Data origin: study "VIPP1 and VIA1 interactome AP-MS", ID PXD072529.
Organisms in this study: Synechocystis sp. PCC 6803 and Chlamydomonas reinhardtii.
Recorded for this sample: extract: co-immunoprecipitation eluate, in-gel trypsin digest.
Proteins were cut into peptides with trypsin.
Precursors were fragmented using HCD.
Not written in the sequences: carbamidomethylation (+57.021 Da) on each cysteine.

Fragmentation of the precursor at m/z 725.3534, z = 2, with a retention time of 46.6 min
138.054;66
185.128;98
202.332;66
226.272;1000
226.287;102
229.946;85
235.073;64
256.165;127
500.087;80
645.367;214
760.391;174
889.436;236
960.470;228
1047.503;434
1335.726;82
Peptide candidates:
1. LAAM(+15.99)SAEDSIQAAR (confidence 0.99)
Formula: C58H100N18O23S
Calculated monoisotopic mass: 1448.6929 Da
Share of listed intensity explained: 52%
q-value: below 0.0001
From protein: Uncharacterized protein (CHLRE_07g333150v5, A0A2K3DK07)
Order not shown by the fragments: L1-A2, S9-R14
Peak identities:
y6	645.37
y7	760.39
y8	889.44
y9	960.47
y10	1047.50
b2	185.13
b3	256.17
internal-M(+15.99)S	235.07